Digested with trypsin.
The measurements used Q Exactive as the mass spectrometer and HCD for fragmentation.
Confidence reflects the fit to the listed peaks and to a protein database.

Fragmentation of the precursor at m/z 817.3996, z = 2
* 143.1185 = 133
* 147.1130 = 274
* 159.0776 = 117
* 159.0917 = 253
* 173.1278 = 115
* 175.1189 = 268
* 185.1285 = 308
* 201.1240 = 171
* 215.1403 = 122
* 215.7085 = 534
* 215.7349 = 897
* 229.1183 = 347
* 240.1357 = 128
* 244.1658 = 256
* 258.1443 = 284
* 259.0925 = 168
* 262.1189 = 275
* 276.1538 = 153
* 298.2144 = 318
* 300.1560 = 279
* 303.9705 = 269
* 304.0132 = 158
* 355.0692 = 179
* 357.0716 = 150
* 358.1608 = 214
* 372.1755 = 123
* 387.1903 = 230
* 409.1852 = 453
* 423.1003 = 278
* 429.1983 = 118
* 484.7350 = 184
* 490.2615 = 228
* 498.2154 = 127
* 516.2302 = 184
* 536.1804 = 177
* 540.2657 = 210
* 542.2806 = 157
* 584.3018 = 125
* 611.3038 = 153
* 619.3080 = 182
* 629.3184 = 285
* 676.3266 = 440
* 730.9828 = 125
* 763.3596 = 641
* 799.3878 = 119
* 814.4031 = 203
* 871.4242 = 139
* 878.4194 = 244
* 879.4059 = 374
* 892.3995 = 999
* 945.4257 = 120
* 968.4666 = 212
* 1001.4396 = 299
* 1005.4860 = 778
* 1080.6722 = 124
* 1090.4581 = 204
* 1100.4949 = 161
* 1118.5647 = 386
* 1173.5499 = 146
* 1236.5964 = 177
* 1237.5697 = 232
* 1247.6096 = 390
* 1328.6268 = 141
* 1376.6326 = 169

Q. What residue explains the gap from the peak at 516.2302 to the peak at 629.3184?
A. The residue matching the gap of 113.0882 is leucine or isoleucine (L/I), residue mass 113.0841.

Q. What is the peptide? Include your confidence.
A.
1. SAVEELLESGESVER (confidence 0.99)

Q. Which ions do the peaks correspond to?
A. 159.0776 = b2+ | 175.1189 = y1+ | 240.1357 = b3-H2O+ | 258.1443 = b3+ | 300.1560 = internal-AVE | 358.1608 = internal-VEE | 372.1755 = internal-EEL | 387.1903 = b4+ | 429.1983 = internal-AVEE | 490.2615 = y4+ | 498.2154 = b5-H2O+ | 516.2302 = b5+ | 611.3038 = b6-H2O+ | 619.3080 = y5+ | 629.3184 = b6+ | 676.3266 = y6+ | 763.3596 = y7+ | 892.3995 = y8+ | 1005.4860 = y9+ | 1118.5647 = y10+ | 1247.6096 = y11+

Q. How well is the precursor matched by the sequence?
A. Calculation gives m/z 817.3994, hence an error of +0.2 ppm.

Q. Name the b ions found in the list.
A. b2, b3, b4, b5 and b6.

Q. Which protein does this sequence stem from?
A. Tubulin-specific chaperone C (TBCC, Q3SZE9), residues 69 to 83.